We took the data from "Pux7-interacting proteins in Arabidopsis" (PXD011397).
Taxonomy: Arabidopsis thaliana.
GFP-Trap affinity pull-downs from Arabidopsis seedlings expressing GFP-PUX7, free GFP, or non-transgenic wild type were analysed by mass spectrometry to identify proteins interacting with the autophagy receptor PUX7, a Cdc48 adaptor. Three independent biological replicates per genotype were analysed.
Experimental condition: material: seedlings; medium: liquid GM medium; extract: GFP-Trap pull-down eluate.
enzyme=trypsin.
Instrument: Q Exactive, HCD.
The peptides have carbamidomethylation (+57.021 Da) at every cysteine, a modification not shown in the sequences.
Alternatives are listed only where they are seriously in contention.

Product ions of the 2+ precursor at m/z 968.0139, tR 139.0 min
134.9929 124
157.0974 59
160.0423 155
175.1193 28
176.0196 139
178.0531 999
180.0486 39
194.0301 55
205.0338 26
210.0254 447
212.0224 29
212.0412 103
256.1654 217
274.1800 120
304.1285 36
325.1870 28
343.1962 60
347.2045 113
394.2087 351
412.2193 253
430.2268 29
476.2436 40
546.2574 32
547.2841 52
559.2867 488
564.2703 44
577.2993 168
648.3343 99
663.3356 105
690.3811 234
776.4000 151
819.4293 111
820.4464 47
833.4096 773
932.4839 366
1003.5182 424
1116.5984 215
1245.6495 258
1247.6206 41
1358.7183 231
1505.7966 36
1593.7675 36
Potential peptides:
1. [Carbamyl]-LVSSFLEIAVGQTAETAR, 0.90
Precursor mass error: +1.2 ppm
Bond coverage: 16 of 17
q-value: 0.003
Residues whose order the peaks leave open: T16-A17
Labelled peaks:
157.10  b1+
175.12  y1+
256.17  b2+
325.19  b3-H2O+
343.20  b3+
347.20  y3+
412.22  b4-H2O+
430.23  b4+
476.24  y4+
547.28  y5+
559.29  b5-H2O+
577.30  b5+
648.33  y6+
690.38  b6+
776.40  y7+
819.43  b7+
833.41  y8+
932.48  y9+
1003.52  y10+
1116.60  y11+
1245.65  y12+
1358.72  y13+
1505.80  y14+